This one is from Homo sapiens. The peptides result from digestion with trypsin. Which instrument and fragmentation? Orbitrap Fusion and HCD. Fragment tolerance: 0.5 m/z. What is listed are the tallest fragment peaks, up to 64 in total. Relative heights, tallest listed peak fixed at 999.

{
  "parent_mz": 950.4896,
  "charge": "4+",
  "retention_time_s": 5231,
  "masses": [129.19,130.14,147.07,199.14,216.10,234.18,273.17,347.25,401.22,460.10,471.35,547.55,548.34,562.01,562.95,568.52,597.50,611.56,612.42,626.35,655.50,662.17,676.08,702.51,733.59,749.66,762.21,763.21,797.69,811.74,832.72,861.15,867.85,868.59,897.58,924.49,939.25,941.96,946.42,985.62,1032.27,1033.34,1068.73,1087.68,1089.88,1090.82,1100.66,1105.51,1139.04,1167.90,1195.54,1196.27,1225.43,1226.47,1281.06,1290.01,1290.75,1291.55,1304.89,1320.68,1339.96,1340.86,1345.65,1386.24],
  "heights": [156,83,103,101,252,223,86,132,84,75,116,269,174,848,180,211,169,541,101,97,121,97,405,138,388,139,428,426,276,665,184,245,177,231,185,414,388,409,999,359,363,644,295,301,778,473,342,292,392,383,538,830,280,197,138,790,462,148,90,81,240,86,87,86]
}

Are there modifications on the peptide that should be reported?
No, there is none to report.

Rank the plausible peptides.
SQGLDSRLQHVEDGVLSMQVASARQTESLESLLSK
Reliability: 99%

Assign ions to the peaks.
562.01 -> b10^2+, 1196.27 -> b23-18^2+, 1290.01 -> y24^2+, 1089.88 -> y20^2+, 811.74 -> b15^2+, 1033.34 -> y19^2+, 611.56 -> b11^2+, 1195.54 -> y33^3+, 762.21 -> b14^2+, 924.49 -> y17^2+, 676.08 -> b12^2+, 1139.04 -> y21^2+, 733.59 -> b13^2+, 939.25 -> y26^3+, 1167.90 -> y22^2+, 985.62 -> b9, 1100.66 -> y30^3+, 1105.51 -> b10-17, 1225.43 -> y23^2+, 547.55 -> y5, 216.10 -> b2, 234.18 -> y2, 867.85 -> b16^2+, 129.19 -> y1-18, 347.25 -> y3, 147.07 -> y1, 199.14 -> b2-17, 273.17 -> b3, 460.10 -> y4

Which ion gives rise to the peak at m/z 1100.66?
The ion at m/z 1100.66 is y30^3+, corresponding to the last 30 residues (SRLQHVEDGVLSMQVASARQTESLESLLSK), charge 3+.